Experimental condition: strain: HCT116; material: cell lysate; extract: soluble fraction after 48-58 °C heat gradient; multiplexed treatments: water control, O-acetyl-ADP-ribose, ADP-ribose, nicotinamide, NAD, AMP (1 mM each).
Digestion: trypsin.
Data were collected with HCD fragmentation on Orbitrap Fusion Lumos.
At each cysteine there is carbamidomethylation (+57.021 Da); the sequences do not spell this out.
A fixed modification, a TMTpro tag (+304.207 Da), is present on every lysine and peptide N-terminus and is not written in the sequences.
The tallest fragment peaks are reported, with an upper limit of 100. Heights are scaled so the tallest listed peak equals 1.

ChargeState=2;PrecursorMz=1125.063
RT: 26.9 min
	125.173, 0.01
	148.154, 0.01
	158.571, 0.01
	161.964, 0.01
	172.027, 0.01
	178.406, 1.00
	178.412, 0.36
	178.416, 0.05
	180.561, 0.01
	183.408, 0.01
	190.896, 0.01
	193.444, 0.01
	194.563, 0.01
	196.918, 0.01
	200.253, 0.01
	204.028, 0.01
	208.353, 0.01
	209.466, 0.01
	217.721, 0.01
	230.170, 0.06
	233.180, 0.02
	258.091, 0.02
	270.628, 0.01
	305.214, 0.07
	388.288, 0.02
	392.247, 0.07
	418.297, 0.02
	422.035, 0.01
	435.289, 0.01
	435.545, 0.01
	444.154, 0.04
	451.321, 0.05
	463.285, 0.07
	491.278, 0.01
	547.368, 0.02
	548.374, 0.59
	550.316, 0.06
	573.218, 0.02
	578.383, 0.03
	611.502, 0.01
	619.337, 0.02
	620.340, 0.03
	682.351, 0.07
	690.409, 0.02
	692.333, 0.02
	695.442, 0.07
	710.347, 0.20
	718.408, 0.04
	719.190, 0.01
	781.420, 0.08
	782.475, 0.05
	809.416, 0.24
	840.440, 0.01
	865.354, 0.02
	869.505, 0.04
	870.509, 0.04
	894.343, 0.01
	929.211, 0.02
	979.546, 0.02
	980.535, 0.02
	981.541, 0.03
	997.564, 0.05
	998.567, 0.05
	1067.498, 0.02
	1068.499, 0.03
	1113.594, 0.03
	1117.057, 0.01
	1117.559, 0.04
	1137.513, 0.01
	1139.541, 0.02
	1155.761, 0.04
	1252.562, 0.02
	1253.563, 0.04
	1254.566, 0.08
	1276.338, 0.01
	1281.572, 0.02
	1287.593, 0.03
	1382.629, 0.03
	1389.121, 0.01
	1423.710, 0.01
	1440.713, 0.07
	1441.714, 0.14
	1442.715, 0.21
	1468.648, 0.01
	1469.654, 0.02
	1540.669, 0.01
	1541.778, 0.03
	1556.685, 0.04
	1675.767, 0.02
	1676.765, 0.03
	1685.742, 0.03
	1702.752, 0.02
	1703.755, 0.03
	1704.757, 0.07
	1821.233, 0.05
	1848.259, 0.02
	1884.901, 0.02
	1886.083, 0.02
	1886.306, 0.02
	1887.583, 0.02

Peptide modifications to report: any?
None.

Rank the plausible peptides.
SASCVPCADQSSFPK, 99%

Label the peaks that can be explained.
305.214 = tag ion; 392.247 = b1; 435.289 = a2; 444.154 = int(PCAD); 451.321 = y1; 463.285 = b2; 548.374 = y2; 550.316 = b3; 682.351 = a4; 692.333 = b4-H2O; 695.442 = y3; 710.347 = b4; 781.420 = a5; 782.475 = y4; 809.416 = b5; 869.505 = y5; 870.509 = y5 iso1; 979.546 = y6-H2O; 980.535 = y6-NH3; 997.564 = y6; 998.567 = y6 iso1; 1252.562 = b9; 1440.713 = y10

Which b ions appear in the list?
b1, b2, b3, b4, b5 and b9.

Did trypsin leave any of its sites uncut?
There are none.